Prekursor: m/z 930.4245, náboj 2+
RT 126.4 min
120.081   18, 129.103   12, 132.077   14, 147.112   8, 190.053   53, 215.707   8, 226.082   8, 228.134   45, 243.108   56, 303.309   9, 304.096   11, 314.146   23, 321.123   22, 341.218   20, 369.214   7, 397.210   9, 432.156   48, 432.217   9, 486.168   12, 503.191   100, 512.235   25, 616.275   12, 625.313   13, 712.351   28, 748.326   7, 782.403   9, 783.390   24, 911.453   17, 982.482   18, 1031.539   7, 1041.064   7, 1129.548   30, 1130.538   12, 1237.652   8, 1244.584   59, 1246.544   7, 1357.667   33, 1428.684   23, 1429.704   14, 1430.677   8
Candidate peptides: {"(+42.01)-M(+15.99)NQAIDFAQASIDSYK": 0.99}
Mods: acetylation on the N-terminus and oxidation on M1; Elemental formula: C80H122N20O29S; Theoretical neutral mass: 1858.8407 Da; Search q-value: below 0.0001; Precursor neutral mass: 1858.834 Da; Order taken from the database: S14-Y15
Annotation: 503.191 -> b4, 1244.584 -> y11, 243.108 -> int. NQ, 190.053 -> b1, 432.156 -> b3, 1357.667 -> y12, 1129.548 -> y10, 712.351 -> y6, 512.235 -> y4, 783.390 -> y7, 314.146 -> int. NQA, 1428.684 -> y13, 982.482 -> y9, 120.081 -> F immonium, 911.453 -> y8, 625.313 -> y5, 616.275 -> b5, 486.168 -> b4-NH3, 129.103 -> y1-H2O, 304.096 -> b2, 397.210 -> y3, 147.112 -> y1

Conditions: Proteolysis was carried out with trypsin. Fragmentation type: HCD.